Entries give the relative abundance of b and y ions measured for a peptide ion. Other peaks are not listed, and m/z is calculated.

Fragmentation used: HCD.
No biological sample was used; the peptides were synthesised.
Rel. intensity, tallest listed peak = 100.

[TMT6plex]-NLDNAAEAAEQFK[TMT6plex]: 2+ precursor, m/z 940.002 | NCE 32
344.213 48 b1
376.276 54 y1
457.297 29 b2
523.344 39 y2
572.324 100 b3
651.403 37 y3
686.367 28 b4
757.404 31 b5
780.445 22 y4
828.441 25 b6
851.482 24 y5
922.520 35 y6
957.484 32 b7
1028.521 20 b8
1051.562 17 y7
1099.558 13 b9
1122.599 17 y8
1193.636 11 y9
1228.601 15 b10
1307.679 29 y10
1356.659 10 b11
1422.706 11 y11
1503.728 6 b12
1535.790 6 y12

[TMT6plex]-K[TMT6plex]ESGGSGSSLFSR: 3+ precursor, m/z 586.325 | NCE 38
175.119 82 y1
262.151 14 y2
294.218 17 b1 2+
358.739 48 b2 2+
402.255 19 b3 2+
409.219 11 y3
430.766 12 b4 2+
459.276 11 b5 2+
502.792 11 b6 2+
522.303 7 y4
531.303 17 b7 2+
574.819 44 b8 2+
587.428 3 b1
609.336 54 y5
618.335 100 b9 2+
674.877 32 b10 2+
696.367 4 y6
716.471 1 b2
748.411 9 b11 2+
753.389 8 y7
791.927 18 b12 2+
840.421 5 y8
897.442 5 y9
954.464 11 y10
1041.496 16 y11
1170.539 11 y12
1235.663 2 b9

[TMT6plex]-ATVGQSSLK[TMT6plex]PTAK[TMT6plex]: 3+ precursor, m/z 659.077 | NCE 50
301.207 100 b1
376.276 61 y1
402.255 100 b2
447.313 42 y2
501.323 40 b3
548.361 21 y3
558.345 51 b4
645.413 83 y4
686.403 43 b5
773.435 32 b6
860.468 25 b7
973.552 7 b8

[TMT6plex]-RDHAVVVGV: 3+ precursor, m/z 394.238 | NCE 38
118.086 26 y1
175.108 25 y2
251.153 7 b2 2+
319.682 21 b3 2+
355.201 78 b4 2+
386.271 2 b1
404.735 100 b5 2+
454.269 30 b6 2+
501.298 8 b2
503.803 2 b7 2+
532.314 1 b8 2+
638.357 3 b3
709.394 8 b4
808.463 8 b5
907.531 2 b6

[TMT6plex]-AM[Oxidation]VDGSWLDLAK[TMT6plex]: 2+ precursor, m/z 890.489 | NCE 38
301.207 57 b1
376.276 87 y1
447.313 53 y2
448.243 19 b2
547.311 4 b3
560.397 100 y3
662.338 17 b4
675.424 34 y4
719.360 4 b5
788.508 19 y5
806.392 9 b6
974.587 15 y6
992.471 2 b7
1061.619 6 y7
1118.641 36 y8
1220.582 6 b9
1233.668 9 y9
1332.736 6 y10

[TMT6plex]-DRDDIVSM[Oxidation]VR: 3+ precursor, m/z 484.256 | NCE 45
175.119 43 y1
251.153 12 b2 2+
274.187 9 y2
308.666 28 b3 2+
345.197 12 b1
366.180 100 b4 2+
422.722 12 b5 2+
472.256 9 b6 2+
501.298 2 b2
508.255 2 y4
515.772 8 b7 2+
607.323 2 y5
616.325 3 b3
731.352 7 b4
844.436 3 b5
1030.537 2 b7